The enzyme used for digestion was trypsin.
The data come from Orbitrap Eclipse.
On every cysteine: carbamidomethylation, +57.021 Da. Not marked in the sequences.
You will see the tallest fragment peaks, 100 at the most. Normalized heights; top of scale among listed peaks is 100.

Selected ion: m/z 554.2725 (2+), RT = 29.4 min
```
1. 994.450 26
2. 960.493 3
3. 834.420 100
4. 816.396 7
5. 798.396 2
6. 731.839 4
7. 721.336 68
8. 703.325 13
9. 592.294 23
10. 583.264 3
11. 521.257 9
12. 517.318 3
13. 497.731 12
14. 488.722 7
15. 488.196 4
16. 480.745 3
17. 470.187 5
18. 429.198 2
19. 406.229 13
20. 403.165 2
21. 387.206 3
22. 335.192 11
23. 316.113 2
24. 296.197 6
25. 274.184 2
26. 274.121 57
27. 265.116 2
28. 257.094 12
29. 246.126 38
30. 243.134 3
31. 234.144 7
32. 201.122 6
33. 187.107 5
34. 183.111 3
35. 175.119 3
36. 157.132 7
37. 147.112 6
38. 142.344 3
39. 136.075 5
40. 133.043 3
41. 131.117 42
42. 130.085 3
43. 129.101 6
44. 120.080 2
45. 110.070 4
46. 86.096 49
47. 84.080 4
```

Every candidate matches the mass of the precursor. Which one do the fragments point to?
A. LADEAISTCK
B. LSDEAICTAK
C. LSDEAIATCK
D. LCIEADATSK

Result: D, LCIEADATSK. How many b and y ions does each candidate match? 4 for A, 4 for B, 4 for C and 12 for D.

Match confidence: confident
Interpreted peaks: 834.42 [y8] | 721.34 [y7] | 274.12 [b2] | 86.10 [L/I immonium] | 246.13 [a2] | 994.45 [y9] | 592.29 [y6] | 406.23 [y4] | 703.33 [y7-H2O] | 497.73 [y9^2+] | 335.19 [y3] | 521.26 [y5] | 234.14 [y2] | 488.72 [y9-H2O^2+] | 129.10 [y1-H2O] | 147.11 [y1] | 84.08 [K-NH3 immonium] | 130.09 [y1-NH3] | 387.21 [b3] | 133.04 [C(cam) immonium] | 243.13 [internal IE] | 316.11 [internal EAD] | 429.20 [internal IEAD] | 403.17 [internal CIE]